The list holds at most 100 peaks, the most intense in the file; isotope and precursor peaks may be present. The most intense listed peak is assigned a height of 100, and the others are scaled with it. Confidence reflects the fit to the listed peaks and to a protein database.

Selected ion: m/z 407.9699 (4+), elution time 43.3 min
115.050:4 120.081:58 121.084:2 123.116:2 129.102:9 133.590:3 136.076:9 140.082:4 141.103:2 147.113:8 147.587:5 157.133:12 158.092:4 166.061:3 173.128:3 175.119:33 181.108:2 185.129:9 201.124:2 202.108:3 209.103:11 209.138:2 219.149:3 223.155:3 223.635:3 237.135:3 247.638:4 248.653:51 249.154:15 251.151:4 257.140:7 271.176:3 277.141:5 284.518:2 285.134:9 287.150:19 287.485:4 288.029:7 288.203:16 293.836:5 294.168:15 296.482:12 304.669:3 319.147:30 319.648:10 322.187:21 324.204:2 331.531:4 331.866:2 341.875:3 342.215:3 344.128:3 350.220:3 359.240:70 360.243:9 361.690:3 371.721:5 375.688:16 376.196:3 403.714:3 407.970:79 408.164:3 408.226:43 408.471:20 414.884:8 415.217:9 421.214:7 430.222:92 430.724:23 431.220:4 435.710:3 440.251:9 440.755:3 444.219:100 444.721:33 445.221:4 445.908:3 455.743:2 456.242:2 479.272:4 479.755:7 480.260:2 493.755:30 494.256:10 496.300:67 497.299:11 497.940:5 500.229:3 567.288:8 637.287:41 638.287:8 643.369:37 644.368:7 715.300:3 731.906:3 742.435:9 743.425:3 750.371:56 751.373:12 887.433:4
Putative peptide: HRPMDLHVFHALR
Certainty: very high, 99%
Mods: none; Theoretical neutral mass: 1627.8518 Da; Mass error: -0.8 ppm; Matched intensity: 75%; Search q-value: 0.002; Taxon: Mus musculus
Matched peaks: 444.219 -> b7++, 407.970 -> precursor++++, 359.240 -> y3, 496.300 -> y4, 120.081 -> immonium F, 750.371 -> b6, 248.653 -> y4++, 637.287 -> b5, 643.369 -> y5, 444.721 -> b7++ isotope, 175.119 -> y1, 319.147 -> b5++, 493.755 -> b8++, 322.187 -> y5++, 288.203 -> y2, 375.688 -> b6++, 249.154 -> y4++ isotope, 294.168 -> b2, 751.373 -> b6 isotope, 296.482 -> b7+++, 157.133 -> AL-CO internal, 497.299 -> y4 isotope, 209.103 -> HA internal, 319.648 -> b5++ isotope, 494.256 -> b8++ isotope, 440.251 -> y7++, 360.243 -> y3 isotope, 185.129 -> AL internal, 742.435 -> y6, 285.134 -> FH internal, 638.287 -> b5 isotope, 567.288 -> b9++, 644.368 -> y5 isotope, 257.140 -> FH-CO internal, 147.587 -> b2++, 497.940 -> y12+++, 293.836 -> y7+++, 371.721 -> y6++, 277.141 -> b2-NH3, 158.092 -> y1-NH3, 479.272 -> y4-NH3, 445.221 -> b7++ 2nd isotope, 251.151 -> LH internal, 887.433 -> b7, 331.531 -> y8+++, 271.176 -> y2-NH3, 403.714 -> precursor-NH3++++, 237.135 -> HV internal, 342.215 -> y3-NH3, 435.710 -> b7-NH3++, 500.229 -> RPMD internal, 344.128 -> PMD internal, 440.755 -> y7++ isotope, 350.220 -> LHV internal, 445.908 -> y11+++, 223.155 -> LH-CO internal, 209.138 -> HV-CO internal, 331.866 -> y8+++ isotope, 181.108 -> HA-CO internal, 121.084 -> immonium F isotope

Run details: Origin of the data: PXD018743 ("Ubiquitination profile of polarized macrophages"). The material is from Mus musculus. Sample conditions: material: macrophages; treatment: interleukin-4; extract: K-ε-GG ubiquitin remnant peptide enrichment. Proteolytic enzyme: trypsin. Fragmentation: HCD; instrument: Q Exactive.